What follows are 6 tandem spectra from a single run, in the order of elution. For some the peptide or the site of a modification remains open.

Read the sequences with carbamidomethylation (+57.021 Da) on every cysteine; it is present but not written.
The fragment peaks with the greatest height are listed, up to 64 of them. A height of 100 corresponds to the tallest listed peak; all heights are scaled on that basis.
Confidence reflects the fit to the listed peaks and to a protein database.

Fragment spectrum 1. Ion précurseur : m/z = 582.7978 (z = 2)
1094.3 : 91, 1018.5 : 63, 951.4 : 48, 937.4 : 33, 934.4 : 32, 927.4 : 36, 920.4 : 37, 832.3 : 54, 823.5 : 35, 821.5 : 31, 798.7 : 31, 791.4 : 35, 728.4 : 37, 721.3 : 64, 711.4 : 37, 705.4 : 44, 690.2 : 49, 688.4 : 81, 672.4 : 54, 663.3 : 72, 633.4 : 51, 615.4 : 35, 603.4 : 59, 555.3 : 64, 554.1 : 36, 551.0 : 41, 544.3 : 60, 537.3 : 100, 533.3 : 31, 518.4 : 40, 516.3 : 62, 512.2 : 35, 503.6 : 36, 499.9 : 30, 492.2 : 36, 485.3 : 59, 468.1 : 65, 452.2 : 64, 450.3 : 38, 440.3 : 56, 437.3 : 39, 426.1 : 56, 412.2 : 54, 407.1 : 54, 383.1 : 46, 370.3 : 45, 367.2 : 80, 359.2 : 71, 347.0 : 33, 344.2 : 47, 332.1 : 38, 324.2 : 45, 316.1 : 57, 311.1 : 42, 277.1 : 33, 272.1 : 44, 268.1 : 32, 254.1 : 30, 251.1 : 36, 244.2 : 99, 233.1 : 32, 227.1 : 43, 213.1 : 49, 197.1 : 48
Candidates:
  GGVNFSHVYGK	0.75
Marked peaks: 367.2 -> y3, 1018.5 -> b10, 603.4 -> y5, 690.2 -> y6, 951.4 -> y8

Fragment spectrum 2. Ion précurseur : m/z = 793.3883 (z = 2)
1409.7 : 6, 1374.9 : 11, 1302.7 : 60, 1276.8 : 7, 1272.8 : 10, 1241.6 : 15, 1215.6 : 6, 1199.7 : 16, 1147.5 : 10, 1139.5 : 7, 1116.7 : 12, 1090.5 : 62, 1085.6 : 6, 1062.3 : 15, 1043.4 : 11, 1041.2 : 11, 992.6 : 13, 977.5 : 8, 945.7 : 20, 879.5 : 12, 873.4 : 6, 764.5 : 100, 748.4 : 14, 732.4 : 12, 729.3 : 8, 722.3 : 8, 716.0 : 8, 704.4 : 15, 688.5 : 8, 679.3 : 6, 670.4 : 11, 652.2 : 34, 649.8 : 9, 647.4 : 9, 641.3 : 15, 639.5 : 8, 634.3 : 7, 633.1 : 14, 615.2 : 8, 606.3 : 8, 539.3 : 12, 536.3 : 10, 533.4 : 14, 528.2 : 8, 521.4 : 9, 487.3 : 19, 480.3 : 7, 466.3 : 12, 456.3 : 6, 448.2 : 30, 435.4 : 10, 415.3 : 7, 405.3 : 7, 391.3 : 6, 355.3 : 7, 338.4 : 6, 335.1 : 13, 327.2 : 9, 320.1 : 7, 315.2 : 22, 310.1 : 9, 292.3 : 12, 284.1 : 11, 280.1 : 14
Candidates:
  VLAPDPNDPNNYTR	0.80
Marked peaks: 764.5 -> y6, 1090.5 -> y9, 1302.7 -> y11, 652.2 -> y11^2+, 879.5 -> y7, 284.1 -> b3, 1147.5 -> b11, 536.3 -> y4-NH3

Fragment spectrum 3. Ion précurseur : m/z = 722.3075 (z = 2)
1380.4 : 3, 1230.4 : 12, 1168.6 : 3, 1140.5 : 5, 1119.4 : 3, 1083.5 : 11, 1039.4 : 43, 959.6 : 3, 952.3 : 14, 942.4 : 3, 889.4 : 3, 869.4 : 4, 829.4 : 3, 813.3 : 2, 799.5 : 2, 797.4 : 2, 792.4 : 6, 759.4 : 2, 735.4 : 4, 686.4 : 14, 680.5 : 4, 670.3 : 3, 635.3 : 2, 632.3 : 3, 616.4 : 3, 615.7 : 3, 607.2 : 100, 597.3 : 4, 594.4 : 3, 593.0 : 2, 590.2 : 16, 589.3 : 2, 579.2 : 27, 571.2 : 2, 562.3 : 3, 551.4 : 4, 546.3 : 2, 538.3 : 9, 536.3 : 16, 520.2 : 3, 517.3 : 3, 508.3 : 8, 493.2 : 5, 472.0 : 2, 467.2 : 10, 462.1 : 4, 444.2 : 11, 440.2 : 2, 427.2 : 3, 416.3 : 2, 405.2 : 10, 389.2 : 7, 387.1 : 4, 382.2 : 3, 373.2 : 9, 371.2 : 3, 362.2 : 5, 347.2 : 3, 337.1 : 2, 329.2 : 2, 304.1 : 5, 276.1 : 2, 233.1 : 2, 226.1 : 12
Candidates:
  DGMTPLQYACCK	0.85
PTMs: only the fixed ones
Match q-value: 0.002
Residues whose order the peaks leave open: D1-M3, Q7-Y8, C10-K12
Marked peaks: 1039.4 -> y8, 467.2 -> y3, 405.2 -> b4, 538.3 -> y4, 1140.5 -> y9, 304.1 -> b3, 387.1 -> b4-H2O, 597.3 -> b6-H2O, 889.4 -> b8-NH3, 942.4 -> y7, 829.4 -> y6, 1119.4 -> b10-H2O, 276.1 -> a3

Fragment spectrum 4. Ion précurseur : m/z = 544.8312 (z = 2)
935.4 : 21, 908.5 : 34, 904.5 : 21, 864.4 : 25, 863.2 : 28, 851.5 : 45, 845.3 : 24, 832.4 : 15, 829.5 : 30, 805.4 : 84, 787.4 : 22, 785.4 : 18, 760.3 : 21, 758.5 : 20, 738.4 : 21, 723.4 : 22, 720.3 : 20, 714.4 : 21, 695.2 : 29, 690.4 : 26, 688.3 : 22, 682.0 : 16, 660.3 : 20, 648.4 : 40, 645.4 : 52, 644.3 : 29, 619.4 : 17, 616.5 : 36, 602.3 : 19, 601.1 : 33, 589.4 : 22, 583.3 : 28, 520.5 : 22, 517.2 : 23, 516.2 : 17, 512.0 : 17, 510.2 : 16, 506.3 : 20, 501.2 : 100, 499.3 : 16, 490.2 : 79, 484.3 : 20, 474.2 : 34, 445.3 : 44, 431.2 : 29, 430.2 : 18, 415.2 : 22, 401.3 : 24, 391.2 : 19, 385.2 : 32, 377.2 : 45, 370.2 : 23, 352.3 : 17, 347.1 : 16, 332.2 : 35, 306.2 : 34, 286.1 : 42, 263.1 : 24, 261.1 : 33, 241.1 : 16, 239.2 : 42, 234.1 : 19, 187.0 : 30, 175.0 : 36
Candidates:
  FLALVTPATR	0.35
Marked peaks: 645.4 -> b6, 445.3 -> b4, 175.0 -> y1, 332.2 -> b3, 261.1 -> b2, 644.3 -> y6, 714.4 -> a7, 785.4 -> a8, 347.1 -> y3

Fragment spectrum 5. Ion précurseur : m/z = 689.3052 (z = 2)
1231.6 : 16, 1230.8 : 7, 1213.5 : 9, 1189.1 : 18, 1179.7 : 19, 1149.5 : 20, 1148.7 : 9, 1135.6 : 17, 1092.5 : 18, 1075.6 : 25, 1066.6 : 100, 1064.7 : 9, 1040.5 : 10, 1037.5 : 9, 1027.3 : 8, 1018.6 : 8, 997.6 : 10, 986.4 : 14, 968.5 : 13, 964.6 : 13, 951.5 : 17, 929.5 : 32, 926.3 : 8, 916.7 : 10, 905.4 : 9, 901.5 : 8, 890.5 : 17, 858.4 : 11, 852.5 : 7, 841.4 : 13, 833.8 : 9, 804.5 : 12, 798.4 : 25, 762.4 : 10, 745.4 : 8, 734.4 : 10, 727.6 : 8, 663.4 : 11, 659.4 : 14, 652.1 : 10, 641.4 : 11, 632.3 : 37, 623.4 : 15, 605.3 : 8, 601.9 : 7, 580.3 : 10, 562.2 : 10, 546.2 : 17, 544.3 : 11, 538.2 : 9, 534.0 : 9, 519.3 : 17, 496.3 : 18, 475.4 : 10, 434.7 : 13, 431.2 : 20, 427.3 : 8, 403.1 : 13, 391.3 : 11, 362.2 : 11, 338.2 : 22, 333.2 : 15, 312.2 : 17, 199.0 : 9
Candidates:
  EVGYMNGMYWK	0.98
PTMs: none
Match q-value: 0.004
Residues whose order the peaks leave open: E1-V2, N6-M8, W10-K11
Marked peaks: 929.5 -> y7, 798.4 -> y6, 431.2 -> b4-H2O, 1149.5 -> y9, 1092.5 -> y8, 496.3 -> y3, 1231.6 -> b10 or y10-NH3, 333.2 -> y2, 562.2 -> b5-H2O, 734.4 -> b7-NH3, 580.3 -> b5, 1213.5 -> b10-H2O, 1027.3 -> b9-H2O

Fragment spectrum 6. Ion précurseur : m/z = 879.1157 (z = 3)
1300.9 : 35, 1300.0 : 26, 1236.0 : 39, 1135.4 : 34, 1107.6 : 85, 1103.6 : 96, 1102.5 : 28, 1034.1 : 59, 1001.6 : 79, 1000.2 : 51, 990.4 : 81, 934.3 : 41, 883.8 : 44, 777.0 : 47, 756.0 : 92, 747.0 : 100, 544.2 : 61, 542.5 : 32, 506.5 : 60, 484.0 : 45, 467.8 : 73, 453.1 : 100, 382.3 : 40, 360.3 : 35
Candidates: no reliable match

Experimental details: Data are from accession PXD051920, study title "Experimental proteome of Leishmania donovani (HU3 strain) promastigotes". The sample was taken from Leishmania donovani. The sample: strain: HU3; material: promastigote cells; time: mid-logarithmic growth phase; medium: RPMI with 10% fetal bovine serum and hemin. The peptides come from proteins digested with trypsin. The instrument was LTQ Orbitrap Velos. MS2 resolution: low (0.5 m/z tolerance).